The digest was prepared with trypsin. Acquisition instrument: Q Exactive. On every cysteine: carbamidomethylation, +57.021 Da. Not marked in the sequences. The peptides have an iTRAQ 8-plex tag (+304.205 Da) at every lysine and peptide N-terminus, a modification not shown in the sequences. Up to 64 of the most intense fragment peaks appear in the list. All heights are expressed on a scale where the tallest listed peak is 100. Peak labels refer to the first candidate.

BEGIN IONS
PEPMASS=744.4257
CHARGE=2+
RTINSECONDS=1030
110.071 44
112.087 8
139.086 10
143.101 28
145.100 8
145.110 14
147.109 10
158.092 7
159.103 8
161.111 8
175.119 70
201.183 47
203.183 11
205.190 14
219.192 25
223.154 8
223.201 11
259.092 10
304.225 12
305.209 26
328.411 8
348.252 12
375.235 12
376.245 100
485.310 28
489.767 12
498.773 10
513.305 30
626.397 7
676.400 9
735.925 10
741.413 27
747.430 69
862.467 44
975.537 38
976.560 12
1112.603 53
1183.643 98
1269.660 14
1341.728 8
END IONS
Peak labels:
175.119 y1
375.235 y3
676.400 y6
747.430 y7
862.467 y8
975.537 y9
1112.603 y10
376.245 b1
513.305 b2
626.397 b3
741.413 b4
158.092 y1-NH3
498.773 b7-H2O²⁺
348.252 a1
485.310 a2
735.925 p-NH3²⁺
110.071 immonium H
112.087 immonium R-NH3
305.209 tag ion
Top candidate: AHLDATTVLSR
Conf.: confident
Modified residues: only the fixed ones
Calculated mass: 1486.8410 Da
Precursor mass error: -2.8 ppm
Matched intensity: 62%
Cleavages seen: 7 of 10
Observed mass: 1486.837 Da
Peptide ends: one end was not made by the enzyme
Stretches of unproven order: T6-V8, L9-S10